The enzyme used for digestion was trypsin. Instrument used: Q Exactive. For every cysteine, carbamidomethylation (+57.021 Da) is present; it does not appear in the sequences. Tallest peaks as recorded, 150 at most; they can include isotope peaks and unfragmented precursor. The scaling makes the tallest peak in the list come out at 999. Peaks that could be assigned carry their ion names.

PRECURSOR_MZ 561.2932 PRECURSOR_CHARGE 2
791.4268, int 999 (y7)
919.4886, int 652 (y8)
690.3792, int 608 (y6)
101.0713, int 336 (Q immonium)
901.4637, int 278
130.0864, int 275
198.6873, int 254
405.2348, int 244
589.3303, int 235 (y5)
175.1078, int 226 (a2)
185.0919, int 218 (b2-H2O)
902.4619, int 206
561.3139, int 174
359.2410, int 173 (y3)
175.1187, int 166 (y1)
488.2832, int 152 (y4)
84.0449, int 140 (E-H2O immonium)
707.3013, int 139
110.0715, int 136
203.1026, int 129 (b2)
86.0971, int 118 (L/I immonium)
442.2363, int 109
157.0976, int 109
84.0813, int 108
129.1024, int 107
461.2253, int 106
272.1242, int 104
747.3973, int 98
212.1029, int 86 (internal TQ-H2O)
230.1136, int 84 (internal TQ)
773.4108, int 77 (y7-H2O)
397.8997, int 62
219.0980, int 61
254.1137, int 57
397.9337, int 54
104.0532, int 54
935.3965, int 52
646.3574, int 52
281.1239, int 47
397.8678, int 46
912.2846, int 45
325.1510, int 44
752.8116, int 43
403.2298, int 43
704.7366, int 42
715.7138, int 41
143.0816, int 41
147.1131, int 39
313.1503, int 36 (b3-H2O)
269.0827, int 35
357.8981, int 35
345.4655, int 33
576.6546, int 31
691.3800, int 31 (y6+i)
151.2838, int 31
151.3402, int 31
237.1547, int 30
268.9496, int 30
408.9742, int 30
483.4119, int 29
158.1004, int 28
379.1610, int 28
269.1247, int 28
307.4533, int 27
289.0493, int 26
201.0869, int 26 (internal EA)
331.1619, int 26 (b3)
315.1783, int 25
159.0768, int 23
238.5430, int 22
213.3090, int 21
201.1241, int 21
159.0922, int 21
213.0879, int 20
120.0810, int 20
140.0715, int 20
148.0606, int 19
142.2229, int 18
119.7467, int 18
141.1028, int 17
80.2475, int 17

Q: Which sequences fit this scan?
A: TTQTTTEALR
Confidence in the match: 0.99
Runners-up: none close

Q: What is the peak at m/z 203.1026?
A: m/z 203.1026 represents b2, namely the first 2 residues (TT), charge 1+.

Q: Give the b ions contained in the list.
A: b2 and b3.

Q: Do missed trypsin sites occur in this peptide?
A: It has none.

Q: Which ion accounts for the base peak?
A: At m/z 791.4268 the ion is y7, which denotes the last 7 residues (TTTEALR), charge 1+.